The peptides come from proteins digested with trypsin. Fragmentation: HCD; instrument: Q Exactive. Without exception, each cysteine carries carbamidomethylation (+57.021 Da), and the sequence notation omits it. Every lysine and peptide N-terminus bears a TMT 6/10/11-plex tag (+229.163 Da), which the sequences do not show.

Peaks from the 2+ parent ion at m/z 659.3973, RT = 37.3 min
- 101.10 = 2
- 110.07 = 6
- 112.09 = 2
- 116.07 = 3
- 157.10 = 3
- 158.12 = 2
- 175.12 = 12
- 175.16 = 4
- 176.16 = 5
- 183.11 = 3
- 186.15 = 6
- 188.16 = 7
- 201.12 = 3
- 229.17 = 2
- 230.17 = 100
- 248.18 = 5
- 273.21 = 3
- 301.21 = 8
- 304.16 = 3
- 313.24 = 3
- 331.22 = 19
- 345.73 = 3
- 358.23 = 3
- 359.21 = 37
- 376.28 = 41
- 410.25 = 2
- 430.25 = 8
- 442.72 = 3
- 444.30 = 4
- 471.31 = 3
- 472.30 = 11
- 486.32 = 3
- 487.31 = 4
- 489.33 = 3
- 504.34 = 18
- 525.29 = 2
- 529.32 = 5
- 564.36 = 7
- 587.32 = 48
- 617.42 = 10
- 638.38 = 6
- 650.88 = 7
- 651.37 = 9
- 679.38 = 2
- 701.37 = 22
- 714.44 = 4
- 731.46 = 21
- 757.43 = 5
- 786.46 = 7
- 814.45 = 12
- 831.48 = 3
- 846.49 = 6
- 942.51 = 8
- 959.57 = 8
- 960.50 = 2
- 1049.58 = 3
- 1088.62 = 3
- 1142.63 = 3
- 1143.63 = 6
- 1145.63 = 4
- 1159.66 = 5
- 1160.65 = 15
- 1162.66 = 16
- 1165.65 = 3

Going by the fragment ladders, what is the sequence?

For the precursor at m/z 659.3973 in charge state 2+, the neutral mass is 1316.780 Da.

y ladder from the C-terminus, baseline water + proton = 19.018:
y1 376.28: +357.26 = K(+229.16)
y2 504.34: +128.06 = Q
y3 617.42: +113.08 = L/I
y4 731.46: +114.04 = N
y5 846.49: +115.03 = D
y6 959.57: +113.08 = L/I
What is left from the last y ion to MH+: 358.22 = E with the terminal +229.16

In the b series, reading runs from the N-terminus and begins at a proton (1.007):
b1 359.21: +358.20 = E with the terminal +229.16
b2 472.30: +113.09 = L/I
b3 587.32: +115.02 = D
b4 701.37: +114.05 = N
b5 814.45: +113.08 = L/I
b6 942.51: +128.06 = Q
From: last b ion; to: whole peptide (MH+ - H2O); difference: 357.27 = K(+229.16)

The peptide assignment is ELDNLQK, for which the calculated mass is 1316.771 Da. The masses do not tell L from I, so that choice is not read from the ladders.

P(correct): 0.90
Annotated peaks: 230.17 [whole tag]; 587.32 [b3]; 376.28 [y1]; 359.21 [b1]; 701.37 [b4]; 731.46 [y4]; 331.22 [a1]; 504.34 [y2]; 814.45 [b5]; 472.30 [b2]; 617.42 [y3]; 959.57 [y6]; 942.51 [b6]; 650.88 [parent-17^2]; 786.46 [a5]; 846.49 [y5]; 487.31 [y2-17]; 444.30 [a2]; 714.44 [y4-17]; 486.32 [y2-18]